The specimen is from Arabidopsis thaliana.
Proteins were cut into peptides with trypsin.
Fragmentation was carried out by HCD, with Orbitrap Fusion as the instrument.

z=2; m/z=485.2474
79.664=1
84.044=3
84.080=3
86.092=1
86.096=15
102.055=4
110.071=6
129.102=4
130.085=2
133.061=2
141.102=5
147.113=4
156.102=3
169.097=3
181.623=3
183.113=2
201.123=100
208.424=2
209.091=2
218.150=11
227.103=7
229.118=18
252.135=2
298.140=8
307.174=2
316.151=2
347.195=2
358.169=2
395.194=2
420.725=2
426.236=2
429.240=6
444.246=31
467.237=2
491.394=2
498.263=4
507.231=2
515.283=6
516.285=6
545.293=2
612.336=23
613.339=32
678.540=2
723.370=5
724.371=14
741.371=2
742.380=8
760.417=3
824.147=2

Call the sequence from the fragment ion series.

Converting the precursor at m/z 485.2474 (2+) to neutral mass gives 968.480 Da.

Reading from the C-terminal end, the y series starts at water plus a proton (19.018):
y1 147.113: +128.095 = K
y2 218.150: +71.037 = A
y3 347.195: +129.045 = E
y4 444.246: +97.051 = P
y5 515.283: +71.037 = A
y6 612.336: +97.053 = P
y7 741.371: +129.035 = E
End of the y ladder to MH+: 228.12 = a gap consistent with D + L/I, or E + V

What the steps support is [228.12]EPAPEAK; they leave the rest open.

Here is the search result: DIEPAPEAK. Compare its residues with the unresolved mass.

Gap 228.12 -> DI (228.111)
Its calculated mass is 968.481 Da, and the precursor gives 968.480.

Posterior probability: 0.99
Fragment annotation: a2 (201.123); y4 (444.246); y6 (612.336); b2 (229.118); immonium L/I (86.096); y2 (218.150); internal-EPA (298.140); internal-EP (227.103); y5 (515.283); y7-H2O (723.370); internal-PA-CO (141.102); y1-H2O (129.102); immonium E (102.055); y1 (147.113); immonium K-NH3 (84.080); immonium E-H2O (84.044); internal-PA (169.097); y4-H2O (426.236); y7 (741.371); internal-EP-H2O (209.091); internal-EPAP (395.194); y3 (347.195); y1-NH3 (130.085)